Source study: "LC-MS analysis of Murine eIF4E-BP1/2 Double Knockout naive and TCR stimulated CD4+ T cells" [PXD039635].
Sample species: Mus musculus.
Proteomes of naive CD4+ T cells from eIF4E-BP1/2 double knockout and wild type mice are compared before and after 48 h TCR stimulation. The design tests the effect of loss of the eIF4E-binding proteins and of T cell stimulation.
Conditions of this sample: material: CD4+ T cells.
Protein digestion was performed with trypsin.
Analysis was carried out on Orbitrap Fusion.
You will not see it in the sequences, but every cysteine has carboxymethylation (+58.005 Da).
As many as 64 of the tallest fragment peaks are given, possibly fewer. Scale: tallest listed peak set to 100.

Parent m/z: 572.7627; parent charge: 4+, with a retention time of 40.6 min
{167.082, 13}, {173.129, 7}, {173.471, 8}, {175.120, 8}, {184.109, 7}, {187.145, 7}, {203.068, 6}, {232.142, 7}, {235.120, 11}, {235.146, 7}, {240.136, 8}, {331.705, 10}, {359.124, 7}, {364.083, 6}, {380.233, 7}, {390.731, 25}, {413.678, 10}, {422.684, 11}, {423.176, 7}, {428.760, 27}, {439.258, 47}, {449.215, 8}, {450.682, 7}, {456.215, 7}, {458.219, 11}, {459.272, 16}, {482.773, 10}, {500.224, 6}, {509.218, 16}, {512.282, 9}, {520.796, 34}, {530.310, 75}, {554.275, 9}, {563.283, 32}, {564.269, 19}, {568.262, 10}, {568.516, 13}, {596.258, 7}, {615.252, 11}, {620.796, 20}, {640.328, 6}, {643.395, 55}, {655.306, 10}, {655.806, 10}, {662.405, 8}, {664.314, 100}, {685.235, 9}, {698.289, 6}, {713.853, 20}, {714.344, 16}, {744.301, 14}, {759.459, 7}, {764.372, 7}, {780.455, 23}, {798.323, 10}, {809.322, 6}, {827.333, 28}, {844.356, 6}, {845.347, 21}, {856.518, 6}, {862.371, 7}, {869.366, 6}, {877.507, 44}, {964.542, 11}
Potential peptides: {"QMEKDETVSDCSPHIANIGR": "almost certain"}
Theoretical neutral mass: 2287.0209 Da
Intensity explained: 66%
Bonds covered: 13 of 19
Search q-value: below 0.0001
Protein match: F-actin-capping protein subunit beta (Capzb, P47757)
Location: 196-215
Taxon: Mus musculus
Stretches of unproven order: Q1-E6, N17-I18
Peak identities: 175.120 -> y1; 203.068 -> int. SD; 232.142 -> y2; 235.120 -> int. PH; 364.083 -> int. SDC; 390.731 -> y7++; 422.684 -> b7-H2O++; 423.176 -> b7-NH3++; 439.258 -> y8++; 459.272 -> y4; 482.773 -> y9++; 500.224 -> b4-NH3; 530.310 -> y5; 554.275 -> y10-H2O++; 563.283 -> y10++; 568.262 -> prec-H2O++++; 568.516 -> prec-NH3++++; 615.252 -> b5-NH3; 620.796 -> y11++; 643.395 -> y6; 655.306 -> y12-H2O++; 655.806 -> y12-NH3++; 664.314 -> y12++; 713.853 -> y13++; 744.301 -> b6-NH3; 764.372 -> y14++; 780.455 -> y7; 844.356 -> b7-H2O; 845.347 -> b7-NH3; 862.371 -> b7; 877.507 -> y8; 964.542 -> y9